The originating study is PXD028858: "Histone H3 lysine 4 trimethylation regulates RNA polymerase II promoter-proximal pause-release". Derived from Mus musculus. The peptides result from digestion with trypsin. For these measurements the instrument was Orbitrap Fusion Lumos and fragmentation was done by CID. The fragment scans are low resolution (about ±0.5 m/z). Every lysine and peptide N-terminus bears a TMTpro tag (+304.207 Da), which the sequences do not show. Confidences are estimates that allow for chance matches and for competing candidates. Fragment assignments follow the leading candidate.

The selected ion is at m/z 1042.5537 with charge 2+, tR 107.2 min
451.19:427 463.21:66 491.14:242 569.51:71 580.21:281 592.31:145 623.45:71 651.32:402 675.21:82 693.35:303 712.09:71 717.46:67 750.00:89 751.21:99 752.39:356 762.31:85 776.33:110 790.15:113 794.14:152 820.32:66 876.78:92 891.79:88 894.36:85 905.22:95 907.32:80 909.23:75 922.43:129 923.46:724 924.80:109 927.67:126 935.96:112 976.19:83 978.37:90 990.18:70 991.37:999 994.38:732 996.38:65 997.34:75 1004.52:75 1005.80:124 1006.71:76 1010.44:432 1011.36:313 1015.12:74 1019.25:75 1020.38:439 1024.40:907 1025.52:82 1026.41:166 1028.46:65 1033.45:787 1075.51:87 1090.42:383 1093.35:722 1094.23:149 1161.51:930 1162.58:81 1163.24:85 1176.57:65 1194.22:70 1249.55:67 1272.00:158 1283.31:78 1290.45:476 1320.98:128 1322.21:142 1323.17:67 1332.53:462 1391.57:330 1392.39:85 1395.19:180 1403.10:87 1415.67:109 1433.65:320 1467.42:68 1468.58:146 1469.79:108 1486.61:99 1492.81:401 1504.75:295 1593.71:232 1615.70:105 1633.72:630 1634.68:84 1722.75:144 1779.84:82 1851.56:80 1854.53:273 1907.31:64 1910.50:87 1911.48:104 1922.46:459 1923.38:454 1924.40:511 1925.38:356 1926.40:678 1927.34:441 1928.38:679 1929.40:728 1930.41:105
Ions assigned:
y1: 451.19
y2: 580.21
y3: 651.32
y4: 752.39
y6: 894.36
y7: 991.37
y8: 1090.42
y9: 1161.51
y10: 1290.45
y11: 1391.57
y12: 1492.81
y13: 1593.71
y14: 1722.75
b2: 491.14
b3: 592.31
b4: 693.35
b6: 923.46
b7: 994.38
b8: 1093.35
b11: 1332.53
b12: 1433.65
b13: 1504.75
b14: 1633.72
b4-18: 675.21
b5-18: 776.33
b8-18: 1075.51
b12-18: 1415.67
b13-18: 1486.61
b14-18: 1615.70
a2: 463.21
p-18^2: 1033.45
b8 iso1: 1094.23
y9 iso1: 1162.58
y11 iso1: 1392.39
b14 iso1: 1634.68
Likeliest peptide: GETTTEAVD[Dehydrated]AATAEK (high)
PTMs: dehydration on D9 | Molecular formula: C76[13C]14H148N18[15N]4O33 | Intensity explained: 51% | Bond coverage: 13 of 14 | Protein: Immunoglobulin G-binding protein G (spg, P06654) | Position in protein: 240-254 | Protein's organism: Streptococcus sp. | Observed mass: 2083.093 Da